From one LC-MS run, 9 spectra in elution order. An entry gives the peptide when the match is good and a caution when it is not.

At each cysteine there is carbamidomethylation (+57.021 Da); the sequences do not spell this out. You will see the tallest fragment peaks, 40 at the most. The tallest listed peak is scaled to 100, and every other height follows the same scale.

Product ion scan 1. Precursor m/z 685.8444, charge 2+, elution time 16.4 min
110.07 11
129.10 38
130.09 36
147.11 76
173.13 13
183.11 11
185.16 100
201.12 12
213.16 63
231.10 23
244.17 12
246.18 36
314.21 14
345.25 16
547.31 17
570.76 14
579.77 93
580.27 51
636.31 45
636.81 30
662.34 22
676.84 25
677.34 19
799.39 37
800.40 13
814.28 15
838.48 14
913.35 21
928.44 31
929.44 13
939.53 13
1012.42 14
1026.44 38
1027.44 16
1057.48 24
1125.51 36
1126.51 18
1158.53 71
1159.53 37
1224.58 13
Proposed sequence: no reliable match

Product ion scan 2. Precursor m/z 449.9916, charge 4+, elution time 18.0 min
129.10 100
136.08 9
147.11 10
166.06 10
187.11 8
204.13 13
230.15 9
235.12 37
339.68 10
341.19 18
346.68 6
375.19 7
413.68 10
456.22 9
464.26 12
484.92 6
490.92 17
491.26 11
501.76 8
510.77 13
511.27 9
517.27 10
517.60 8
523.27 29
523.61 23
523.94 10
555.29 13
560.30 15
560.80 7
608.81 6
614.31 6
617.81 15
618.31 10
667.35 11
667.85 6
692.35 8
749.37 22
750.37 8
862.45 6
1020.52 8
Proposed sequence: TKPHVNVGTIGHVDHGK at M+1
Certainty: highly likely, 90%
Other possibilities: n/a
Ion assignments:
129.10,y1-H2O
523.27,y15+++
749.37,y7
341.19,y3
490.92,y14+++
560.30,y11++
617.81,y12++
510.77,y10++
555.29,y5
204.13,y2
464.26,b4
667.35,y13++
339.68,b6++
147.11,y1
456.22,y4
230.15,b2
750.37,y7 isotope
187.11,y2-NH3
692.35,y6
1020.52,y10
501.76,y10-H2O++
375.19,y7++
346.68,y6++
862.45,y8

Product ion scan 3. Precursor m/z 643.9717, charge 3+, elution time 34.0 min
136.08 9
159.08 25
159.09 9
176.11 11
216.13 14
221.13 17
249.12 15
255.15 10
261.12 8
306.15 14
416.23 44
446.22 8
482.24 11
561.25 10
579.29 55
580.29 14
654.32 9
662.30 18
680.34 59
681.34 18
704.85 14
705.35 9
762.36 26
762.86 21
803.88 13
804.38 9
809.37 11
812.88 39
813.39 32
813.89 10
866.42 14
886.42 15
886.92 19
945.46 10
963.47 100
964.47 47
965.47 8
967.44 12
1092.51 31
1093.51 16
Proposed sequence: unknown

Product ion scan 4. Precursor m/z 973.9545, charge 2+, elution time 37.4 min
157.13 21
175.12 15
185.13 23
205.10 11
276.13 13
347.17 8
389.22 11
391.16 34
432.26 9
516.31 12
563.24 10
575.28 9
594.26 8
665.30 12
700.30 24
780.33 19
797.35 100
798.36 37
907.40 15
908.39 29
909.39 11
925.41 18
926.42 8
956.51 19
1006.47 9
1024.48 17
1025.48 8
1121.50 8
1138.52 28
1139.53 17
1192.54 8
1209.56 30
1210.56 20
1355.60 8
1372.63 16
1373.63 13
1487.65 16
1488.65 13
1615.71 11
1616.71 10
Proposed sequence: WYGQFQVLSDCSTEVK
Certainty: about even, 60%
Other possibilities: n/a
Ion assignments:
908.39,y8-NH3
925.41,y8
907.40,y8-H2O
665.30,b5-NH3
389.22,b3-H2O
563.24,y5
926.42,y8 isotope

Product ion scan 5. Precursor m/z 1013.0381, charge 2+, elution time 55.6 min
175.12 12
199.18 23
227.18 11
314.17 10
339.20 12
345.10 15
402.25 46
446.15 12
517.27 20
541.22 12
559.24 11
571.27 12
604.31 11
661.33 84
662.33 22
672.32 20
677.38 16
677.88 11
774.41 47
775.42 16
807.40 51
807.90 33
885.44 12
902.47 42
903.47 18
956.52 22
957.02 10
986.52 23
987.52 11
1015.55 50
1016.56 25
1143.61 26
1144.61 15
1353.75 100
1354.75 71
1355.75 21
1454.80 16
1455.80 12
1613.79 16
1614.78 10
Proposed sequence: not identified

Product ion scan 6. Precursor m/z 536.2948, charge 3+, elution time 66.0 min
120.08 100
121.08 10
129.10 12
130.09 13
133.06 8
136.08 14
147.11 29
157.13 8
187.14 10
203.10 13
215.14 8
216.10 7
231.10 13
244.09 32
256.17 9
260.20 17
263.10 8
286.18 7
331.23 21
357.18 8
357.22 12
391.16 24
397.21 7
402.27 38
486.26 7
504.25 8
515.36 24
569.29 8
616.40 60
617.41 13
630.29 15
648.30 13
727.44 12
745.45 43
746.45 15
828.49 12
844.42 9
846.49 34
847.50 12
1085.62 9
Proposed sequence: GEWIVATALDVHPAK
Certainty: about even, 45%
Other possibilities: n/a
Ion assignments:
147.11,y1
648.30,y6-H2O
130.09,y1-NH3
129.10,y1-H2O
828.49,b8
187.14,b2
569.29,b11-H2O++
486.26,b4

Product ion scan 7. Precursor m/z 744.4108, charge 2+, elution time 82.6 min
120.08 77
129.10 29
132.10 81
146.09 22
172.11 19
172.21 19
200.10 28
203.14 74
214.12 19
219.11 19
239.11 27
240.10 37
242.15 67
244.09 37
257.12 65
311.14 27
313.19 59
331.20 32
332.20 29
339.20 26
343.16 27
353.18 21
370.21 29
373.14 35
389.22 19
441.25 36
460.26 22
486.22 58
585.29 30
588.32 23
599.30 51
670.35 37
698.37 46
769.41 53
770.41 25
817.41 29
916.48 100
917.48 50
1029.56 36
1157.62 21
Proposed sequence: DSGESIIVVQKQGK
Certainty: more likely than not, 65%
Other possibilities: n/a
Ion assignments:
203.14,b2
242.15,b3-H2O
129.10,y1-H2O
588.32,y5
460.26,y4
389.22,b4

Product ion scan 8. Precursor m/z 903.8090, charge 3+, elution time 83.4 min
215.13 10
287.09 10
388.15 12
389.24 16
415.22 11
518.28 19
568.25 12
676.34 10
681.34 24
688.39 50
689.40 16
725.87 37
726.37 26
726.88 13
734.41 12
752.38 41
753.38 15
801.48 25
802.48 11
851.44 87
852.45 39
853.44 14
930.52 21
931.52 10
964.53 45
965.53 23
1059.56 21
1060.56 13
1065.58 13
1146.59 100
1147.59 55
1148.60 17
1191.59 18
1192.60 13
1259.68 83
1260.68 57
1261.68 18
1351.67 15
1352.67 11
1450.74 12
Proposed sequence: AMLHDIAVLTNGNVISEEIGLELEK at M+1
Certainty: highly likely, 90%
Other possibilities: n/a
Ion assignments:
1146.59,y10
851.44,b8
1259.68,y11
1260.68,y11 isotope
1147.59,y10 isotope
688.39,y6
964.53,b9
752.38,b7
852.45,b8 isotope
725.87,b14++
801.48,y7
681.34,b6
965.53,b9 isotope
930.52,y8
1059.56,y9
518.28,y4
689.40,y6 isotope
389.24,y3
753.38,b7 isotope
1065.58,b10
1060.56,y9 isotope
734.41,b7-H2O
568.25,b5
802.48,y7 isotope
676.34,b13++
931.52,y8 isotope

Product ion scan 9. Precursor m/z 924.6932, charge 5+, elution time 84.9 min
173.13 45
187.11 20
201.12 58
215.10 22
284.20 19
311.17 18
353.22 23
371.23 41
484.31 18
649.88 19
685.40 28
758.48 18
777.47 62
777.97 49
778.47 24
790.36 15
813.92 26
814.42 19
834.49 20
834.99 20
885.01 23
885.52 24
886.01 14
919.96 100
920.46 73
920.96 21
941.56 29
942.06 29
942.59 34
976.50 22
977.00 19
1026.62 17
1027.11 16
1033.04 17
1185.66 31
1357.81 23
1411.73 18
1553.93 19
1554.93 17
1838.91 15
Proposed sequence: unidentified

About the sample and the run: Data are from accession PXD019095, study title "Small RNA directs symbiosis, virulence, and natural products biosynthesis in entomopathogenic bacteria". Taxon: Photorhabdus laumondii. The study examines how the Hfq-dependent small RNA ArcZ controls specialized metabolite production in entomopathogenic bacteria by base-pairing with the mRNA of the repressor HexA. Label-free proteomics of bacterial cell pellets was used alongside transcriptomics to describe the regulon. Protease for the digest: trypsin. Source instrument: Q Exactive. Fragment m/z values are accurate only to about 0.5.